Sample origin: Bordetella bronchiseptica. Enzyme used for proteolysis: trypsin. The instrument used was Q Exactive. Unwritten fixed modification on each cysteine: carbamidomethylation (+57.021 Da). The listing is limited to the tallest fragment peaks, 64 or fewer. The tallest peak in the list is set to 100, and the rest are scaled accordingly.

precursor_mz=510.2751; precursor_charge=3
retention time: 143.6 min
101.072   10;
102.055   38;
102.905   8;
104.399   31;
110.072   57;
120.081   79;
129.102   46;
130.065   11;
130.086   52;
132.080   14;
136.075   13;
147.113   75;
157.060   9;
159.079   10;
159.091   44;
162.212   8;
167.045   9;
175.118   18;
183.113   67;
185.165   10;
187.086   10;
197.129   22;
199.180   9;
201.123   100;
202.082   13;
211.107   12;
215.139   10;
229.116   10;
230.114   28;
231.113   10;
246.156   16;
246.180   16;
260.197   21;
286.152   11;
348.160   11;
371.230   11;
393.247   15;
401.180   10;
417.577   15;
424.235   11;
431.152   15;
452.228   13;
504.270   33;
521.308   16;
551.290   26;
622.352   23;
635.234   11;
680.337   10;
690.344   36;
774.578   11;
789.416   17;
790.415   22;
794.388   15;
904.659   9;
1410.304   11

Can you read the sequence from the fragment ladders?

Neutral mass 1527.803 Da (precursor m/z 510.2751, 3+).

y series, read from the C-terminus, starting from water plus a proton (19.018):
y1 147.113: +128.095 = K
y2 246.180: +99.067 = V
y3 393.247: +147.067 = F
y4 521.308: +128.061 = Q
y5 622.352: +101.044 = T
Going from the last y ion to the whole peptide (MH+): 906.46 = an unresolved gap

Reading the b ions from the N-terminus, with a proton (1.007) as the start:
b2 202.082: +201.075 = a gap (could be N + S, in either order)
b4 452.228: +250.146 = a gap (could be H + L/I, in either order)
b5 551.290: +99.062 = V
b6 680.337: +129.047 = E
b7 794.388: +114.051 = N

From b 794.388, y 622.352 and the neutral mass: 113.08 = L/I

These steps get as far as <gap 201.075><gap 250.146>VENLTQFVK, leaving the gaps open. I and L are not distinguished.

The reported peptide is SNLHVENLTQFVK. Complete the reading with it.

201.075 Da is SN, whose residues add up to 201.075.
250.146 Da is LH, whose residues add up to 250.143.
Calculated mass 1527.805 Da; observed 1527.803 Da.

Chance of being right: 99%
Matched peaks: imm(Q) 101.072, imm(E) 102.055, imm(H) 110.072, imm(F) 120.081, y1-H2O 129.102, y1-NH3 130.086, y1 147.113, y3 2+ 197.129, b2 202.082, y2 246.180, y3 393.247, b4 452.228, precursor-H2O 3+ 504.270, y4 521.308, b5 551.290, y5 622.352, b6 680.337, b7 794.388